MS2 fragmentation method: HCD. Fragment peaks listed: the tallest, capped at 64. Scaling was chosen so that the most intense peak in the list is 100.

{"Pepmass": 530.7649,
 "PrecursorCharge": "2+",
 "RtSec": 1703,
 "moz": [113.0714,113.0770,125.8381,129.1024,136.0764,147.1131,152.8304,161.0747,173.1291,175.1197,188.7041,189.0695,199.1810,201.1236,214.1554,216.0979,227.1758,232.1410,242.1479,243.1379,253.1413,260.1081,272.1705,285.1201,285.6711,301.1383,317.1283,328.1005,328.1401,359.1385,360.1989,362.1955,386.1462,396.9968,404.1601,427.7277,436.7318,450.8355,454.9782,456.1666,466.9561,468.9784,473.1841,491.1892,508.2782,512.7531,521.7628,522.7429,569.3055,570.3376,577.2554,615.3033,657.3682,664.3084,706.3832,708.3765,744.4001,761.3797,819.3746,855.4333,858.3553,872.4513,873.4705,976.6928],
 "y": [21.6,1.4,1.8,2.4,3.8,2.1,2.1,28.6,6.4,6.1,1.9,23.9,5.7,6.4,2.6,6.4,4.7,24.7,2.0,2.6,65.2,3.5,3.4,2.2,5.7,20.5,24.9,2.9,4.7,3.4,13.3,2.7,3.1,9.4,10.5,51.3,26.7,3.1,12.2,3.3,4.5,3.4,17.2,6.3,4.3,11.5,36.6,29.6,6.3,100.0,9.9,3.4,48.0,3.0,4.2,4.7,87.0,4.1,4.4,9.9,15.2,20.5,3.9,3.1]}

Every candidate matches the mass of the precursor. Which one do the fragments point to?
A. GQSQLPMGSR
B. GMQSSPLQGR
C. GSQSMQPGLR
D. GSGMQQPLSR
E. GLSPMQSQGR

Final answer: B, GMQSSPLQGR.

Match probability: 0.99
Ion assignments: 175.1197: y1, 232.1410: y2, 360.1989: y3, 570.3376: y5, 285.6711: y5++, 657.3682: y6, 744.4001: y7, 872.4513: y8, 436.7318: y8++, 189.0695: b2, 317.1283: b3, 404.1601: b4, 491.1892: b5, 855.4333: y8-NH3, 427.7277: y8-H2O++, 386.1462: b4-H2O, 473.1841: b5-H2O, 161.0747: a2, 521.7628: p-H2O++, 214.1554: int(LQ-CO), 216.0979: int(QS), 242.1479: int(LQ), 260.1081: int(MQ)